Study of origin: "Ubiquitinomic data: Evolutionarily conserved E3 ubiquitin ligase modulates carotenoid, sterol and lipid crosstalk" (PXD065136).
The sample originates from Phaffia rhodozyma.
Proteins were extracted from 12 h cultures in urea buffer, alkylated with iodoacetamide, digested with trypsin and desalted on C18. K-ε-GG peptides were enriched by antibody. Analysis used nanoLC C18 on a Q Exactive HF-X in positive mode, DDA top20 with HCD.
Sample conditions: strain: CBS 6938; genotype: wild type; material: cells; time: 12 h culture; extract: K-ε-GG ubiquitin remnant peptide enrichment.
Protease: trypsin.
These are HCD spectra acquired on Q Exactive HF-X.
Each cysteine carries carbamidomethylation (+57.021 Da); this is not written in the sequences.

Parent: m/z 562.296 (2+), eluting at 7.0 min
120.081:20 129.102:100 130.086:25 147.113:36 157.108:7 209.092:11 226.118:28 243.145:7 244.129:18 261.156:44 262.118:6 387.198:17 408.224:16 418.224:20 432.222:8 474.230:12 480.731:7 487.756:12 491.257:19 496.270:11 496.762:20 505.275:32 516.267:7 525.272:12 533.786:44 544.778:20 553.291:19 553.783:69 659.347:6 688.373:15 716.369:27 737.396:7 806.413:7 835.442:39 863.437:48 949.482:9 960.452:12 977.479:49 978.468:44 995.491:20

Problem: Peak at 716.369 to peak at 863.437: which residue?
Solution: They sit 147.068 apart, and that matches phenylalanine (F) (residue mass 147.068).

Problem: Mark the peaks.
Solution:
  147.113 y1 +K
  261.156 y2 +N
  408.224 y3 +F
  737.396 y5 +SK[+114.0429]
  387.198 b3 +RTE
  474.230 b4 +S
  716.369 b5 +K[+114.0429]
  863.437 b6 +F
  432.222 b6²⁺
  977.479 b7 +N
  129.102 y1-H2O
  130.086 y1-NH3
  243.145 y2-H2O
  244.129 y2-NH3
  960.452 b7-NH3
  480.731 b7-NH3²⁺
  688.373 a5
  835.442 a6
  949.482 a7
  553.291 precursor-H2O²⁺
  553.783 precursor-NH3²⁺
  262.118 int. FN
  120.081 imm(F)

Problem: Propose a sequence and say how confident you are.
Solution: RTESK[+114.0429]FNK (0.99)

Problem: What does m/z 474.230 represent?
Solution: The peak at m/z 474.230 is the ion b4, which here means the first 4 residues (RTES), charge 1+.